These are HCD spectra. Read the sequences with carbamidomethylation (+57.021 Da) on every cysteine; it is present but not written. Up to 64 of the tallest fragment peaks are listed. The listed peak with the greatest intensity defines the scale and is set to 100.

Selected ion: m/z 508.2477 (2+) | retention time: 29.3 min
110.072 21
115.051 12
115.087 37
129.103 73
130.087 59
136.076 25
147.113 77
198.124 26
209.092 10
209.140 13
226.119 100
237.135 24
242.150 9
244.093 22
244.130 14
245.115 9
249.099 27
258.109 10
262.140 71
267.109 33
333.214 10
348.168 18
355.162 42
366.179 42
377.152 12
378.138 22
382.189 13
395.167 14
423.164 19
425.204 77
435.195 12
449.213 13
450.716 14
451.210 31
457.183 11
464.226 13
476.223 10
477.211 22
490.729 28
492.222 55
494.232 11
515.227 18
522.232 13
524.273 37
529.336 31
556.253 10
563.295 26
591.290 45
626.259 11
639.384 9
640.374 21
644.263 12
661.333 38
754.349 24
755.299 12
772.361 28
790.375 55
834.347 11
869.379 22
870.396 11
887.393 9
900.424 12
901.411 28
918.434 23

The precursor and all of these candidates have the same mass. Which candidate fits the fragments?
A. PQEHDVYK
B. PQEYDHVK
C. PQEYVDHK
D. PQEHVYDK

D. b and y ions matched in the spectrum: 10 for A, 8 for B, 8 for C and 14 for D.

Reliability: 99%
Explained peaks:
110.072: Imm-H
129.103: y1-H2O
130.087: y1-NH3
136.076: Imm-Y
147.113: y1
198.124: a2
209.092: b2-NH3
209.140: internal HV-CO
226.119: b2
237.135: internal HV
244.130: y2-H2O
245.115: y2-NH3
249.099: internal EH-H2O
258.109: internal QE
262.140: y2
267.109: internal EH
348.168: internal EHV-H2O
355.162: b3
366.179: internal EHV
395.167: internal QEH
425.204: y3
435.195: b7²⁺
450.716: y7-H2O²⁺
451.210: y7-NH3²⁺
464.226: a4
492.222: b4
515.227: internal HVYD
524.273: y4
563.295: a5
591.290: b5
661.333: y5
754.349: b6
772.361: y6-H2O
790.375: y6
869.379: b7
900.424: y7-H2O
901.411: y7-NH3
918.434: y7